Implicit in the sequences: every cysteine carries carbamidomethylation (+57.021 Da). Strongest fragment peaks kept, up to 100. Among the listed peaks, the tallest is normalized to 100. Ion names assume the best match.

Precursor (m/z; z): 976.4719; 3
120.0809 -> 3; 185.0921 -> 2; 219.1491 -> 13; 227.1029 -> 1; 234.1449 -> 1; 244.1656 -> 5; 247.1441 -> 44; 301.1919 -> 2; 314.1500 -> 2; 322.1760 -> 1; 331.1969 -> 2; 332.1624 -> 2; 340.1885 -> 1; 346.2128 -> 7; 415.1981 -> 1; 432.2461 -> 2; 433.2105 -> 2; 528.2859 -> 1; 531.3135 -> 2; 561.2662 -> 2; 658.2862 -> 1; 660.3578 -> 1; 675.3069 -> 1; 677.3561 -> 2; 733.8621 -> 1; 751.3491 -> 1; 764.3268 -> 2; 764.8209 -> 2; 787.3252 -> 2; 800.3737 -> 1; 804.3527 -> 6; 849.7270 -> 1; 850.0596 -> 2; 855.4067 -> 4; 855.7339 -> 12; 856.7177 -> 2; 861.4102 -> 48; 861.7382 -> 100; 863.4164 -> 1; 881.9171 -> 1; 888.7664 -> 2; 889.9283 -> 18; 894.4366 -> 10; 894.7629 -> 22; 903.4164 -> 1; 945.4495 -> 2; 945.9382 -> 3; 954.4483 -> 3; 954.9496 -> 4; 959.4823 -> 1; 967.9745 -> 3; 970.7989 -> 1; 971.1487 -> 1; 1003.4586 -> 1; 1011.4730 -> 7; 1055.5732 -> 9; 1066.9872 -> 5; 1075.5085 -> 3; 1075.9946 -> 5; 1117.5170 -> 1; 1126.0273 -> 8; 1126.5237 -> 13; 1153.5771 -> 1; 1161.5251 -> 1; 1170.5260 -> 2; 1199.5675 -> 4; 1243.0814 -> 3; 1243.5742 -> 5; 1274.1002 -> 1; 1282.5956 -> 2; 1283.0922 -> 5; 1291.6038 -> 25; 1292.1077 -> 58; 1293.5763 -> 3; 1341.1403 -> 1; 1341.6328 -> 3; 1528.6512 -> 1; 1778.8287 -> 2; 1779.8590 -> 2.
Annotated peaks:
y2 +PK 244.1656
y3 +S 331.1969
y4 +T 432.2461
y5 +V 531.3135
y6 +E 660.3578
y10 1055.5732
y10^2 528.2859
y13^2 +NCH 733.8621
y16 +PSQ 1778.8287
y16^2 889.9283
y17^2 +E 954.4483
y18^2 +N 1011.4730
y19^2 +Q 1075.5085
y20^2 +T 1126.0273
y21^2 +F 1199.5675
y22^2 +S 1243.0814
y23^2 +P 1291.6038
y24^2 +V 1341.1403
b2 +VF 247.1441
b3 +V 346.2128
y17-18^2 945.4495
y17-17^2 945.9382
y19-17^2 1066.9872
y20-17^2 1117.5170
y23-18^2 1282.5956
y23-17^2 1283.0922
a2 219.1491
precursor-17^3 970.7989
int. PSF-18 314.1500
int. PSF 332.1624
int. PSFT 433.2105
int. PSFTQ 561.2662
int. PSFTQN 675.3069
imm(F) 120.0809
y17^2 isotope 954.9496
y20^2 isotope 1126.5237
y22^2 isotope 1243.5742
y23^2 isotope 1292.1077
y24^2 isotope 1341.6328
Call: VFVPSFTQNEPSQNCHPANLEVTSPK (confidence 99%)
Modifications: only the fixed ones | Monoisotopic mass: 2926.3920 Da | Bonds covered: 16 of 25 | Measured neutral mass: 2926.394 Da | Residues whose order the peaks leave open: V1-F2, P11-Q13, N14-H16, P17-L20, P25-K26

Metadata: Experimental condition: run type: standard. Frag. method: HCD. No biological sample was used; the peptides were synthesised.